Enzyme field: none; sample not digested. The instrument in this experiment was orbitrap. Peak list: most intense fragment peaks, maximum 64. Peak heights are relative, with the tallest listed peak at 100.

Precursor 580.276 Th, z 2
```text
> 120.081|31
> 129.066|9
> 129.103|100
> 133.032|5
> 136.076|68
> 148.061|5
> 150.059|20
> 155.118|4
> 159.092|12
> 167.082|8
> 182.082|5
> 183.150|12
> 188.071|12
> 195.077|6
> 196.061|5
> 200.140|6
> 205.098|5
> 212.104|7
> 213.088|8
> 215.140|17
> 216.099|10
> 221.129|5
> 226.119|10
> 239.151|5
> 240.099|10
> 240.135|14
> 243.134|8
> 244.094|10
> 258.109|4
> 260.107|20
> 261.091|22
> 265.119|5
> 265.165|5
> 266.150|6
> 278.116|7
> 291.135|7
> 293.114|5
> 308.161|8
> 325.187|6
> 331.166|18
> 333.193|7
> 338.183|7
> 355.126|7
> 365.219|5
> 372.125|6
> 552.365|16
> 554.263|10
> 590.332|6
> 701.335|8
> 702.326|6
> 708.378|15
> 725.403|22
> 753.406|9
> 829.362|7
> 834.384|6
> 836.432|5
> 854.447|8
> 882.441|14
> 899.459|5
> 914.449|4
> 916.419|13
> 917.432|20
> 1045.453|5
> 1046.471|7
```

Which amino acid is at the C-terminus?
Methionine [M].

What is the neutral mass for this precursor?
1158.537 Da, i.e. (m/z − 1.00728) × 2.

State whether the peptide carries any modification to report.
None.

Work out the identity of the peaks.
120.081: imm. F
136.076: imm. Y
150.059: y_1
200.140: b_2
260.107: y_2-H2O
261.091: y_2-NH3
278.116: y_2
554.263: int KDFY
590.332: b_5
854.447: a_7
882.441: b_7

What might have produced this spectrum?
KAKDFYEQM
How sure: 99%
Alternatives: none

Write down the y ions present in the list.
y1 and y2.

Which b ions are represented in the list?
b2, b5 and b7.

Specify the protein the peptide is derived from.
Jerky protein homolog (JRK, O75564), residues 115 to 123.

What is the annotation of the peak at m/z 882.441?
The ion observed at m/z 882.441 is b_7. It represents the first 7 residues (KAKDFYE), charge 1+.